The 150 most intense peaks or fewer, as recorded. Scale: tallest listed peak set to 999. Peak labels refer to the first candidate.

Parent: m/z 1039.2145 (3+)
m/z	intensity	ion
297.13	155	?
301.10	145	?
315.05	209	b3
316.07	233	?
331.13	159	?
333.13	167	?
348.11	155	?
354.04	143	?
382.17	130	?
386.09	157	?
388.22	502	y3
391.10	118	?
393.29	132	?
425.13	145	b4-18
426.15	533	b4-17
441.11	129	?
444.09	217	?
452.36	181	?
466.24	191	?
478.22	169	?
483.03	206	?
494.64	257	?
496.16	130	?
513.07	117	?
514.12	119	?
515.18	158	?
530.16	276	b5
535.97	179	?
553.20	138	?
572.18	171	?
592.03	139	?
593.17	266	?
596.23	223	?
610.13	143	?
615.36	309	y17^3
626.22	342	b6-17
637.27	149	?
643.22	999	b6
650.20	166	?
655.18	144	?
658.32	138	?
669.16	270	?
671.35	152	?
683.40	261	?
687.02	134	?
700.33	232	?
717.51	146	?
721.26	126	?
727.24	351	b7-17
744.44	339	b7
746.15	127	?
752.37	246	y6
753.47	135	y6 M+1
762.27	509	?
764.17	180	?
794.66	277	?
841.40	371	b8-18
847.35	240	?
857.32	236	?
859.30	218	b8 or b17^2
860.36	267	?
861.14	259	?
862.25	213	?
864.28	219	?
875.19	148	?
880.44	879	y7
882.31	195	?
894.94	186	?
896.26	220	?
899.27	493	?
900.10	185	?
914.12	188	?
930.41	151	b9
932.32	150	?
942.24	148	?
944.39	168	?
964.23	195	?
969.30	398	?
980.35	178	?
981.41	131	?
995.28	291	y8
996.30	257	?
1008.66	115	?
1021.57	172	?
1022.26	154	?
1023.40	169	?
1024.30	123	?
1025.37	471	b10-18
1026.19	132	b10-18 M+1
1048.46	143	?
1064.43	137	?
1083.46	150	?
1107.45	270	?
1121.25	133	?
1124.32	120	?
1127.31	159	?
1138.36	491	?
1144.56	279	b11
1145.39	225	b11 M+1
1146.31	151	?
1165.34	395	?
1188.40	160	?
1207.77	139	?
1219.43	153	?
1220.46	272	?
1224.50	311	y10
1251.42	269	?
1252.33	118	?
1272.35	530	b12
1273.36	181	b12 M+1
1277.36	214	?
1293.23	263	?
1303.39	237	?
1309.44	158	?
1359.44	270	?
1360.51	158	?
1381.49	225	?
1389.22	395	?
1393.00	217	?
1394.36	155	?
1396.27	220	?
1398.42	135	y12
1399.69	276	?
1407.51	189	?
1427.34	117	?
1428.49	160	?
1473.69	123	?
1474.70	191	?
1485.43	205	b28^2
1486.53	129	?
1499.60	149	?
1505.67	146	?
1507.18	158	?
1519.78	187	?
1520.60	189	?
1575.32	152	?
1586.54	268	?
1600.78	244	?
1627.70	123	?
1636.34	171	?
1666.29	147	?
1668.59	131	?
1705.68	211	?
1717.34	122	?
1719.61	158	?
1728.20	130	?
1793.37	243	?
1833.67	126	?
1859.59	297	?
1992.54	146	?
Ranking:
1) SKVQSLTDALTQSSASLSSTQDKNLHLQK [very high, 99%]
Mods: none; Formula: C130H223N39O49; Calculated monoisotopic mass: 3114.6157 Da; Precursor mass error: +1.9 ppm; Backbone bonds with an ion: 14 of 28; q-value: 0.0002; Taxon: Mus musculus; Observed mass: 3114.622 Da

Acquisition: Sample species: Mus musculus. The proteins had been digested by trypsin. The instrument used was LTQ Orbitrap Velos. Expect fragment mass errors of up to 0.5 m/z.